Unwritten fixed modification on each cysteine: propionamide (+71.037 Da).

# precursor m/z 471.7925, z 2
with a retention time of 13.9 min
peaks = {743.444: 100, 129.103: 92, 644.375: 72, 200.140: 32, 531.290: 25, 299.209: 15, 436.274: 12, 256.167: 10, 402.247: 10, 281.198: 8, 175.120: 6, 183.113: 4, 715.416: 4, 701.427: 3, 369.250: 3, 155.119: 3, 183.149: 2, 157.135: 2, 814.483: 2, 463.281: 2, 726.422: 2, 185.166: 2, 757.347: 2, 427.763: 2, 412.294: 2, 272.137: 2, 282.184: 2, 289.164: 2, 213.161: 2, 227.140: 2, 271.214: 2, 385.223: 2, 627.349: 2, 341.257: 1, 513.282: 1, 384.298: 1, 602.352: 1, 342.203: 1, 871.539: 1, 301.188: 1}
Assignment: AKVIELNR
Match confidence: near certain
Formula: C41H75N13O12
Calculated mass: 941.5658 Da
Cleavages seen: 7 of 7
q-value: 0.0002
From protein: 4-hydroxy-3-methylbut-2-enyl diphosphate reductase (ispH, A0A1M6HHQ0)
Position in protein: 480-487
Fragment ions: 175.120 -> y1, 289.164 -> y2, 402.247 -> y3, 531.290 -> y4, 644.375 -> y5, 743.444 -> y6, 871.539 -> y7, 436.274 -> y7^2, 200.140 -> b2, 299.209 -> b3, 412.294 -> b4, 272.137 -> y2-NH3, 385.223 -> y3-NH3, 513.282 -> y4-H2O, 627.349 -> y5-NH3, 726.422 -> y6-NH3, 427.763 -> y7-NH3^2, 183.113 -> b2-NH3, 281.198 -> b3-H2O, 282.184 -> b3-NH3, 271.214 -> a3, 384.298 -> a4, 463.281 -> parent-NH3^2, 185.166 -> internal-VI-CO, 213.161 -> internal-VI, 341.257 -> internal-KVI, 342.203 -> internal-VIE

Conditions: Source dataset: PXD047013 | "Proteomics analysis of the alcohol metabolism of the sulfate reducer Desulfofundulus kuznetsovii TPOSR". This sample is of Desulfofundulus sp. TPOSR origin. The sample: strain: TPOSR (DSM 110707); genome: GCF_011393055.1; material: cells; treatment: lactate (20 mM) as electron donor; time: mid-exponential phase. Protein digestion was performed with trypsin. Peptides were fragmented with HCD and the spectra were recorded on Orbitrap Exploris 480.